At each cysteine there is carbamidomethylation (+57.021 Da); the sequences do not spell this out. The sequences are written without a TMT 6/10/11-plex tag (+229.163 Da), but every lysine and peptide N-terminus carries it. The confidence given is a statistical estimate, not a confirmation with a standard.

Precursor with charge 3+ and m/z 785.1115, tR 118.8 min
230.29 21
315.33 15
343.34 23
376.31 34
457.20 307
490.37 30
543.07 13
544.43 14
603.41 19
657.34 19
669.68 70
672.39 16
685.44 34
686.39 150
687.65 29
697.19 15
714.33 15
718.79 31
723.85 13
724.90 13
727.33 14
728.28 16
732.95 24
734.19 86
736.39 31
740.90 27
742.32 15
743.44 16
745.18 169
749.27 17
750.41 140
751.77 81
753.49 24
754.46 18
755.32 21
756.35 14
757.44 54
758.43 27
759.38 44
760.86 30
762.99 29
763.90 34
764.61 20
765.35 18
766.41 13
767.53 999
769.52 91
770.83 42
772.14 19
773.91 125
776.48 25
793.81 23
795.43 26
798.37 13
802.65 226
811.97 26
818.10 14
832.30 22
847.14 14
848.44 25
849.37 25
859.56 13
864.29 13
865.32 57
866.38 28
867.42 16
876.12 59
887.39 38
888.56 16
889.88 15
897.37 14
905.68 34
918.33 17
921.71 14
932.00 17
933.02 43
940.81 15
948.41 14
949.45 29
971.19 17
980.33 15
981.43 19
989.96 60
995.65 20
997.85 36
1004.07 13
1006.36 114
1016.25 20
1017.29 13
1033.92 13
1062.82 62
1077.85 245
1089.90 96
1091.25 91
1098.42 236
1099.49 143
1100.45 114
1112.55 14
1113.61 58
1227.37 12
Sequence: INSLTEEKDDFINK, probability 99%
Monoisotopic mass: 2352.3145 Da; Precursor error: -0.8 ppm; Share of listed intensity explained: 25%; Bonds covered: 9 of 13; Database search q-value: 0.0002; Precursor neutral mass: 2352.313 Da; Order not shown by the fragments: L4-E6, E7-D9
Fragment ions:
| m/z | ion |
|---|---|
| 343.34 | b(1) |
| 376.31 | y(1) |
| 457.20 | b(2) |
| 490.37 | y(2) |
| 734.19 | y(8)++ |
| 745.18 | b(9)++ |
| 750.41 | y(4) |
| 802.65 | b(10)++ |
| 848.44 | y(5)-NH3 |
| 865.32 | y(5) |
| 866.38 | y(5) M+1 |
| 876.12 | b(11)++ |
| 887.39 | b(6) |
| 888.56 | b(6) M+1 |
| 905.68 | y(11)++ |
| 1006.36 | y(13)++ |

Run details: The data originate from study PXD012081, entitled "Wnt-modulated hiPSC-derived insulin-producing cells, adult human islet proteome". Organism: Homo sapiens. Sample conditions: run type: fraction series; material: hiPSC-derived pancreatic endocrine cells and adult pancreatic islets (mixed in TMT pool); extract: basic pH reversed-phase peptide fraction. Digestion: trypsin. For these measurements the instrument was Orbitrap Fusion and fragmentation was done by CID. Fragment m/z values are accurate only to about 0.5.